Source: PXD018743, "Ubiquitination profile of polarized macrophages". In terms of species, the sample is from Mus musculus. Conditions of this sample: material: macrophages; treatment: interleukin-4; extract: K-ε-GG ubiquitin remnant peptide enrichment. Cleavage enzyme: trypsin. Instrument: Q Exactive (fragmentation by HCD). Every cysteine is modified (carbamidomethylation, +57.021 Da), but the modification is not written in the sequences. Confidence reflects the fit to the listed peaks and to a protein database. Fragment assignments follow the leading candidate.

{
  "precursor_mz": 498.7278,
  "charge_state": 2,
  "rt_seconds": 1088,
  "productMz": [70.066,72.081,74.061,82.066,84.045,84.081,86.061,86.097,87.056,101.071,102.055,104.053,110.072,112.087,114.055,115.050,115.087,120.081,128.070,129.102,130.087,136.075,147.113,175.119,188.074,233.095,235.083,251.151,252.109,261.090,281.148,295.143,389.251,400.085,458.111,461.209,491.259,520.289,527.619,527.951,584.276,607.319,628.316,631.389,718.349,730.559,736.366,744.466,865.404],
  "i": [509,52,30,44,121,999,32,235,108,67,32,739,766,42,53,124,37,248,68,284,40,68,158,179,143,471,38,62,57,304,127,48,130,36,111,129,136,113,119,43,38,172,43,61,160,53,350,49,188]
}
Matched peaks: y1 (147.11) | y2 (389.25) | y3 (520.29) | y4 (607.32) | y5 (736.37) | y6 (865.40) | b2 (261.09) | y1-H2O (129.10) | y1-NH3 (130.09) | y5-H2O (718.35) | a2 (233.10) | immonium E-H2O (84.05) | immonium K-NH3 (84.08) | immonium E (102.06) | immonium M (104.05)
Best hit: MEESMK[GG]K, probability 0.99
PTMs: a diglycine remnant of ubiquitin on K6
Chemical formula: C39H69N11O15S2
Monoisotopic mass: 995.4416 Da
Precursor mass error: -0.6 ppm
Matched intensity: 52%
Bonds covered: 6 of 6
Neutral mass: 995.441 Da